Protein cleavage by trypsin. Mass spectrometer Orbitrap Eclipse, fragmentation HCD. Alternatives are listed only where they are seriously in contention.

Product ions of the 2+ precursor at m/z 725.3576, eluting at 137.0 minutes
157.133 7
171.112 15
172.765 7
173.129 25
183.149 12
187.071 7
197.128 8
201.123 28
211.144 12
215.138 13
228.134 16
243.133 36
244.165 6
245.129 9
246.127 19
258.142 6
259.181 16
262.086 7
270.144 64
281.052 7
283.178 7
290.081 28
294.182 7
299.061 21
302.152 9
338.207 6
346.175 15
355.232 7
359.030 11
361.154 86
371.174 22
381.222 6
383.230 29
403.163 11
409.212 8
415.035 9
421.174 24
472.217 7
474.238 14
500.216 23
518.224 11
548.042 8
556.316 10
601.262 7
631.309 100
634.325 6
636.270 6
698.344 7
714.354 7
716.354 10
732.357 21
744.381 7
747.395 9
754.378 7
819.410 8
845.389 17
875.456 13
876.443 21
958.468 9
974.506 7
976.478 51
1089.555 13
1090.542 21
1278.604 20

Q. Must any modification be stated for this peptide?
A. Yes, it has carbamidomethylation on C3 and carbamidomethylation on C10.

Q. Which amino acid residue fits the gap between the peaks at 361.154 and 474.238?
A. The gap amounts to 113.084; the matching residue is leucine or isoleucine (L/I) at residue mass 113.084.

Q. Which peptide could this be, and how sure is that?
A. SLC[Carbamidomethyl]IPFTPLC[Carbamidomethyl]EL
Certainty: 99%

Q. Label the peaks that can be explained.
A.
* 173.129 = a2
* 183.149 = internal-IP-CO
* 201.123 = b2
* 211.144 = internal-IP
* 243.133 = y2-H2O
* 245.129 = internal-PF
* 262.086 = internal-C[Carbamidomethyl]E-CO
* 290.081 = internal-C[Carbamidomethyl]E
* 346.175 = internal-PFT
* 361.154 = b3
* 371.174 = internal-C[Carbamidomethyl]IP
* 403.163 = y3-H2O
* 421.174 = y3
* 474.238 = b4
* 500.216 = internal-PLC[Carbamidomethyl]E
* 631.309 = y5
* 714.354 = y6-H2O
* 716.354 = parent-H2O++
* 732.357 = y6
* 819.410 = b7
* 958.468 = y8-H2O
* 976.478 = y8
* 1089.555 = y9

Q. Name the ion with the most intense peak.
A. m/z 631.309 is labelled y5, which refers to the last 5 residues (PLCEL), charge 1+.

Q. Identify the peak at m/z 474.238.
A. m/z 474.238 represents b4, namely the first 4 residues (SLCI), charge 1+.

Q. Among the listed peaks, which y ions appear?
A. y3, y5, y6, y8 and y9.